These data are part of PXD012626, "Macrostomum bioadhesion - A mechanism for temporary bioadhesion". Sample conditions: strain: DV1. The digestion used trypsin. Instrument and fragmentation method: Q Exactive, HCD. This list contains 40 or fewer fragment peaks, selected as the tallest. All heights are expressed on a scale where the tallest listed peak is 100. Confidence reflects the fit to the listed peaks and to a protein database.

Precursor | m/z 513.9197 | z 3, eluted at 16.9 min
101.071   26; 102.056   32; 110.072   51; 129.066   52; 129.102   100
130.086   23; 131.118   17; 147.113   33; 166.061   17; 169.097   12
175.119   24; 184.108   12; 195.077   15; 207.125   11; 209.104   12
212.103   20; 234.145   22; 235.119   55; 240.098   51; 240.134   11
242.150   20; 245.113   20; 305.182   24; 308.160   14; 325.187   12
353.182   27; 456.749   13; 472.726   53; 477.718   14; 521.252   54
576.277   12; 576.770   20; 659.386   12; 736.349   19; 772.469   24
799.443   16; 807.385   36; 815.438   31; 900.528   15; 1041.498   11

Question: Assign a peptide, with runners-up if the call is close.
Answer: EQLQPHASQTDASK [almost certain]

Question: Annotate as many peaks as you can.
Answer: Imm-Q at 101.071, a1+ at 102.056, Imm-H at 110.072, y1-H2O+ at 129.102, y1-NH3+ at 130.086, y1+ at 147.113, internal PH-CO at 207.125, internal HA at 209.104, y2+ at 234.145, internal PH at 235.119, b2-H2O+ at 240.098, internal QL at 242.150, y3+ at 305.182, b3-H2O+ at 353.182, y9++ at 472.726, y5+ at 521.252, y11-H2O++ at 576.277, y11-NH3++ at 576.770, y7+ at 736.349, y8+ at 807.385, y10+ at 1041.498

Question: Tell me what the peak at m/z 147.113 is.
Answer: Identity of m/z 147.113: y1+ - the last residue (K), charge 1+.

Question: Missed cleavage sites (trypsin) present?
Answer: No, none.

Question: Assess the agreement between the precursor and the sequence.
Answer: Computed m/z 513.9181, giving +3.1 ppm error.